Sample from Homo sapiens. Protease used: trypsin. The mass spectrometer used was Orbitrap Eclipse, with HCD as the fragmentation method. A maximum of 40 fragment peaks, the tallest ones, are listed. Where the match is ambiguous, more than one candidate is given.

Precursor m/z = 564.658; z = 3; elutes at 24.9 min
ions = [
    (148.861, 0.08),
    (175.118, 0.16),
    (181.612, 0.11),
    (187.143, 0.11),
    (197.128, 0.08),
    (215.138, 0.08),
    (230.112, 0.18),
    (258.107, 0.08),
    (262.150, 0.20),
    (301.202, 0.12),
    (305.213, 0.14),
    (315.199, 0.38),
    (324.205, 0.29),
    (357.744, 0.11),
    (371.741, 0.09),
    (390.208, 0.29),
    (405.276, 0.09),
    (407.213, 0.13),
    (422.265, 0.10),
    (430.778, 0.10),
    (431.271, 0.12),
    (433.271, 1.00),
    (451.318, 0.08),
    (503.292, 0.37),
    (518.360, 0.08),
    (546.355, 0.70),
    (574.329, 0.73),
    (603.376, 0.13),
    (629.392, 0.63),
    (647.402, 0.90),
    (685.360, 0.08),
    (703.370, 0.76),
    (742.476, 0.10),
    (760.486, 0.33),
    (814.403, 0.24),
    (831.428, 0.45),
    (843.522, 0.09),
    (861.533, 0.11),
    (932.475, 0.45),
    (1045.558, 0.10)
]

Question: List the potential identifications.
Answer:
1. [TMTpro]-QLTLTQEALQSR: near certain

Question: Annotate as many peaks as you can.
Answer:
b1 433.271
b3 647.402
y6 703.370
y5 574.329
b2 546.355
b3-H2O 629.392
y8 932.475
y7 831.428
y4 503.292
b4 760.486
y3 390.208
y7-NH3 814.403
y2 262.150
internal TQ 230.112
y1 175.118
cleaved tag 305.213
y7-H2O^2 407.213
b5 861.533
internal LT-CO 187.143
y9 1045.558
b4-H2O 742.476
a1 405.276
b5-H2O 843.522
internal LT 215.138
a2 518.360
y6-H2O 685.360
internal QE 258.107
internal LT-H2O 197.128

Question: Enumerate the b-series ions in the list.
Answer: b1, b2, b3, b4 and b5.